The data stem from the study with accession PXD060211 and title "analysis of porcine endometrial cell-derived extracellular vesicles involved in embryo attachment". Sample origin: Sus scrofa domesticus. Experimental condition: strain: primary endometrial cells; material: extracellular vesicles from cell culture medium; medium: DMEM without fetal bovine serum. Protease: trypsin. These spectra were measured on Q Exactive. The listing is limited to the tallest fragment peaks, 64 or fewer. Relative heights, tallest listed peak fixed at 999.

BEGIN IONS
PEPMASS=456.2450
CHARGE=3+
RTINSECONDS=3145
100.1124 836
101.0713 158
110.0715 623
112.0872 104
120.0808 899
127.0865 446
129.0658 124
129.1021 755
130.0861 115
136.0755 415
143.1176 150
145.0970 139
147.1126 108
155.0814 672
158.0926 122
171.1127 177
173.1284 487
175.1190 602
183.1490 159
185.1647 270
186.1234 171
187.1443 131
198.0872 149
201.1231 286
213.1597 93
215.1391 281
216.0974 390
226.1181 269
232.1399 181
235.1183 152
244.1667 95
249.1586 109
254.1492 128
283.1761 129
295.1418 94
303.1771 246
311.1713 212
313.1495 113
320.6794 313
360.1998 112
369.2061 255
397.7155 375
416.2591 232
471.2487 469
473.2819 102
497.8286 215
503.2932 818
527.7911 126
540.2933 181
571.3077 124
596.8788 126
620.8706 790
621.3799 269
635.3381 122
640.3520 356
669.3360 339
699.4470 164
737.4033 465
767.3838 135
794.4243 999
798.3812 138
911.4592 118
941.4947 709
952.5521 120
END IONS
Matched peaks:
  175.1190 y1
  232.1399 y2
  303.1771 y3
  416.2591 y4
  503.2932 y5
  640.3520 y6
  320.6794 y6++
  737.4033 y7
  369.2061 y7++
  794.4243 y8
  397.7155 y8++
  941.4947 y9
  471.2487 y9++
  527.7911 y10++
  571.3077 y11++
  635.3381 y13++
  155.0814 b2
  226.1181 b3
  313.1495 b4
  158.0926 y1-NH3
  360.1998 y7-H2O++
  295.1418 b4-H2O
  127.0865 a2
  101.0713 GA-CO internal
  129.0658 GA internal
  173.1284 SL-CO internal
  198.0872 GAS-H2O internal
  201.1231 SL internal
  216.0974 GAS internal
  235.1183 PH internal
  110.0715 imm(H)
  112.0872 imm(R-NH3)
  120.0808 imm(F)
Top hit: PGASLFGPHSIAGR [99%]
Mods: none
Theoretical neutral mass: 1365.7153 Da
Precursor mass error: -1.6 ppm
Share of listed intensity explained: 62%
Bond coverage: 13 of 13
Termini: one end was not made by the enzyme
Residues the ladder does not order: none